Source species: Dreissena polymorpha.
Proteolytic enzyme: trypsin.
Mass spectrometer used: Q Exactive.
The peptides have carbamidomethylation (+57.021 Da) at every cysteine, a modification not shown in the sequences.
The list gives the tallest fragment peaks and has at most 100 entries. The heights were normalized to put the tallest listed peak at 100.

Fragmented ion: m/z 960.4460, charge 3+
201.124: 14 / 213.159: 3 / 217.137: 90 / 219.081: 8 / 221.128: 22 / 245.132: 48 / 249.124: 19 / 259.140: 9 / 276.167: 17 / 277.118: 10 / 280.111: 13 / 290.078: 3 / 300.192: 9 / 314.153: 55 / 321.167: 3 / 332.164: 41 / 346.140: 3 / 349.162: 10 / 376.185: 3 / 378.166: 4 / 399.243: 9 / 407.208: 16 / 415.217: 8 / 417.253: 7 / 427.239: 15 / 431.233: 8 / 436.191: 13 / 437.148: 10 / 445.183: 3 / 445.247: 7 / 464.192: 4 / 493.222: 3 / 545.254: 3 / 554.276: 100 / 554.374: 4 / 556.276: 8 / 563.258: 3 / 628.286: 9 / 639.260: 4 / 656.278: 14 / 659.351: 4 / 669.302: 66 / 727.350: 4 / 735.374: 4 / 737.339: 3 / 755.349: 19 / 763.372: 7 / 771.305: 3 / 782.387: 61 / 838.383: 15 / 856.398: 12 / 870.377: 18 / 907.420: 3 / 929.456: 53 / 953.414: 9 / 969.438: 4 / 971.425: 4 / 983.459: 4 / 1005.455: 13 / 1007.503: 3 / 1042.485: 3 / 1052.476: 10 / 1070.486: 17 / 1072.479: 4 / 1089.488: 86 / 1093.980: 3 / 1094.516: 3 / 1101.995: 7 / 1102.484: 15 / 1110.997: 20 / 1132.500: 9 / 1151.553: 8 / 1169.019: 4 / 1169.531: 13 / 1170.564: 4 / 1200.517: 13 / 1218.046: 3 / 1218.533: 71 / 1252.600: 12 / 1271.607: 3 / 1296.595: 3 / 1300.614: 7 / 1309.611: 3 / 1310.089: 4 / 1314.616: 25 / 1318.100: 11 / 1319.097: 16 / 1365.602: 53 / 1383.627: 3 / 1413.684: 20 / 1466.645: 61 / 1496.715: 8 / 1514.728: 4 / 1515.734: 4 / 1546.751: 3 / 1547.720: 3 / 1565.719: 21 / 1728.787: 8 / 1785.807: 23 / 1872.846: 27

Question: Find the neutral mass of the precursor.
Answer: (m/z − 1.00728) × 3 = 2878.316 Da.

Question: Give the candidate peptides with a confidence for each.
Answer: IMSIVDPNHSGYVTFECFLDFMTR
Estimated probability: 99%
Close rivals: n/a

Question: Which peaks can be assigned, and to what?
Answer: SI internal 201.124 | IV internal 213.159 | a2 217.137 | MS internal 219.081 | TF-CO internal 221.128 | b2 245.132 | TF internal 249.124 | y2-NH3 259.140 | y2 276.167 | FE internal 277.118 | SIV internal 300.192 | b3-H2O 314.153 | b3 332.164 | PNH internal 349.162 | FLD internal 376.185 | TFE internal 378.166 | y3 407.208 | SIVD internal 415.217 | a4 417.253 | b4-H2O 427.239 | MSIV internal 431.233 | PNHS internal 436.191 | FEC internal 437.148 | HSGY internal 445.183 | b4 445.247 | DPNH internal 464.192 | y8^2+ 545.254 | y4 554.276 | PNHSGY internal 656.278 | b6 659.351 | y5 669.302 | y6 782.387 | y7 929.456 | y16^2+ 1005.455 | b9 1007.503 | y8 1089.488 | y18-H2O^2+ 1101.995 | y18-NH3^2+ 1102.484 | y18^2+ 1110.997 | b11 1151.553 | y9-H2O 1200.517 | y20^2+ 1218.046 | y9 1218.533 | b12-H2O 1296.595 | b12 1314.616 | y22^2+ 1318.100 | y10 1365.602 | y23^2+ 1383.627 | b13 1413.684 | y11 1466.645 | b14-H2O 1496.715 | b14 1514.728 | b14 isotope 1515.734 | y12-H2O 1547.720 | y12 1565.719 | y13 1728.787 | y14 1785.807 | y15 1872.846

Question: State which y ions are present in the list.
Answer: y2, y3, y4, y5, y6, y7, y8, y9, y10, y11, y12, y13, y14, y15, y16, y18, y20, y22 and y23.

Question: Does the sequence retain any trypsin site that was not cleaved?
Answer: The peptide contains none.

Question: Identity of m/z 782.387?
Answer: Ion y6 is the peak at m/z 782.387: the last 6 residues (LDFMTR), charge 1+.

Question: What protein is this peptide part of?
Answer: F-actin cross-linking protein (DPMN_090261, A0A9D4KXE1), residues 793 to 816.